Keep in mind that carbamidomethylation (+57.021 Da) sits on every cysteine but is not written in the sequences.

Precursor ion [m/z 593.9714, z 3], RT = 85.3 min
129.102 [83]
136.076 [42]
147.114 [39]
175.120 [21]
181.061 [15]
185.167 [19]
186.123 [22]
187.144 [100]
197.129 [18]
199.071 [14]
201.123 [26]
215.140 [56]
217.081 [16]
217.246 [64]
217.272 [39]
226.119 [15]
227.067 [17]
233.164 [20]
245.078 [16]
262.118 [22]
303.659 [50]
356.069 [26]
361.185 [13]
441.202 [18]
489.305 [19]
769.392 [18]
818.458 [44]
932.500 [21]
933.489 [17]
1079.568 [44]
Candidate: EDEITIFNTLDKVDK
Chance of being right: 90%
Modified residues: none
Formula: C78H126N18O29
Calculated mass: 1778.8938 Da
Precursor error: -0.8 ppm
Protein match: Peptidyl-tRNA hydrolase (pth, A0AAX1K2A4)
Position in protein: 155-169
Ion assignments: y1-H2O at 129.10, y1 at 147.11, a2 at 217.08, b2-H2O at 227.07, b2 at 245.08, y4 at 489.31, y7 at 818.46, y8 at 932.50, y9 at 1079.57

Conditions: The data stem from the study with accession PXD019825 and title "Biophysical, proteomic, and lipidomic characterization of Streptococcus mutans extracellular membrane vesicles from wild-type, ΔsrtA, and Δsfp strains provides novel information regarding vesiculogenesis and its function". Source species: Streptococcus mutans serotype C. Sample conditions: material: cytoplasmic membrane; medium: Terleckyj defined medium; genotype: wild type. Digestion was done with trypsin. The instrument used was Q Exactive HF.